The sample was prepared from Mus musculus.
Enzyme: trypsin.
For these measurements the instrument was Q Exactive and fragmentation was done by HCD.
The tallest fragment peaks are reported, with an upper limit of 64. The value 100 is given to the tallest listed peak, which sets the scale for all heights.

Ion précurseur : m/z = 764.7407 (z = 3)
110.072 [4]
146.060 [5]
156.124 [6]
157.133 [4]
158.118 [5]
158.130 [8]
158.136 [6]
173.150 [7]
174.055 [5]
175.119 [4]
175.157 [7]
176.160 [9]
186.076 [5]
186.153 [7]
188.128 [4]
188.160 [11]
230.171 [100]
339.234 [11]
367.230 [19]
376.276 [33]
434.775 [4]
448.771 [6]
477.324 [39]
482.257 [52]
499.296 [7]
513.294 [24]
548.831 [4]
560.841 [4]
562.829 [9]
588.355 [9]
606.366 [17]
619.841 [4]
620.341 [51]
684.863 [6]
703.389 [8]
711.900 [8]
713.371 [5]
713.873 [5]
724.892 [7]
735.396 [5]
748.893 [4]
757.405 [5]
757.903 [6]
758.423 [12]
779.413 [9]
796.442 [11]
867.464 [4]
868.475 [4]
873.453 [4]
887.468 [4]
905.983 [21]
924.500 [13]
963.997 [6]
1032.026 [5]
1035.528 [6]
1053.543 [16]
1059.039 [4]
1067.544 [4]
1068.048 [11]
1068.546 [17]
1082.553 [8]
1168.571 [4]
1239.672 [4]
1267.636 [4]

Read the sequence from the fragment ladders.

Precursor: m/z 764.7407; charge: 3+; neutral mass: 2291.200 Da.

Here is the y series, read from the C-terminus and starting from water plus a proton (19.018):
y1 376.276: +357.258 = K(+229.16)
y2 477.324: +101.048 = T
y3 606.366: +129.042 = E
y4 796.442: +190.076 = W(+3.99)
y? 924.500: +128.058 = a gap that could be Q, or A + G
y? 1053.543: +129.043 = E
y? 1168.571: +115.028 = D
y? 1267.636: +99.065 = V
Whole peptide (MH+) minus the last y ion: 1024.57 = an unresolved gap

Reading from the N-terminal end, the b series starts at a proton (1.007):
b1 367.230: +366.223 = H with the terminal +229.16
b2 482.257: +115.027 = D
b? 1239.672: +757.415 = an unresolved gap

b 482.257 plus y 1267.636 differs from the neutral mass plus two protons by 543.32 = a gap that could be K(+229.16) + W

The steps fix (+229.16)-HD[543.32 Da]VDE[128.058 Da]W(+3.99)ETK(+229.16), where a mass stands for residues that they leave open.

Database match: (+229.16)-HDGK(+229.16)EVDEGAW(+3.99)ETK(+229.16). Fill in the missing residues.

543.32 Da is GK(+229.16)E, whose residues add up to 543.322.
128.058 Da is GA, whose residues add up to 128.059.
Whole peptide: calculated 2291.200 Da, measured 2291.200.

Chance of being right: 0.90
Fragment matches: 110.072 (immonium H), 230.171 (tag ion), 339.234 (a_1), 367.230 (b_1), 376.276 (y_1), 448.771 (b_4++), 477.324 (y_2), 482.257 (b_2), 513.294 (b_5++), 562.829 (b_6++), 588.355 (y_3-H2O), 606.366 (y_3), 620.341 (b_7++), 684.863 (b_8++), 713.371 (b_9++), 713.873 (b_9++ 13C), 748.893 (b_10++), 779.413 (y_4-NH3), 796.442 (y_4), 868.475 (y_11-H2O++), 905.983 (y_12++), 924.500 (y_6), 1035.528 (y_7-H2O), 1053.543 (y_7), 1168.571 (y_8), 1239.672 (b_7), 1267.636 (y_9)